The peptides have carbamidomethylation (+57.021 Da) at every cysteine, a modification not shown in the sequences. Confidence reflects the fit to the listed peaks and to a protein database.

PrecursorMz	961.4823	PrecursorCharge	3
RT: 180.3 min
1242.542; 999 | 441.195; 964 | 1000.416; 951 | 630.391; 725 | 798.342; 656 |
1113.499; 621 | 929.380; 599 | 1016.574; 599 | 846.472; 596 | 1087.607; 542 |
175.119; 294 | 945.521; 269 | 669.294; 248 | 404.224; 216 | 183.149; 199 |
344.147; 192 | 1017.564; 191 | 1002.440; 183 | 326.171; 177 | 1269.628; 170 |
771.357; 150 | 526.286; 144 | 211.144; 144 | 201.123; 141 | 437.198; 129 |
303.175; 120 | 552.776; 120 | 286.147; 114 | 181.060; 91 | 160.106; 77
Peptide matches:
- [-17.0265]-QGSLYHEMAIEPLDDIAAVTDILTQR (prob. 0.99)
Elemental formula: C126H200N32O43S | Precursor mass error: +2.9 ppm | Bonds covered: 13 of 25 | Protein: Rhotekin (RTKN, Q9BST9) | Location: 446-471 | Taxon: Homo sapiens | Measured neutral mass: 2881.425 Da | Order not fixed by the main ion series: Q1-H6, P12-I16, A18-V19, T20-D21
Peak annotations: 175.119 y1; 183.149 int(PL-CO); 201.123 int(SL); 211.144 int(PL); 286.147 y2-NH3; 303.175 y2; 326.171 int(PLD); 344.147 int(LDD); 404.224 y3; 441.195 int(PLDD); 630.391 y5; 669.294 b6; 798.342 b7; 846.472 y7; 929.380 b8; 1000.416 b9; 1016.574 y9; 1087.607 y10; 1113.499 b10; 1242.542 b11

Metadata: Taxon: Homo sapiens. The sample: strain: HEK-293; material: cells. The proteins were cleaved with trypsin. Fragmented by HCD.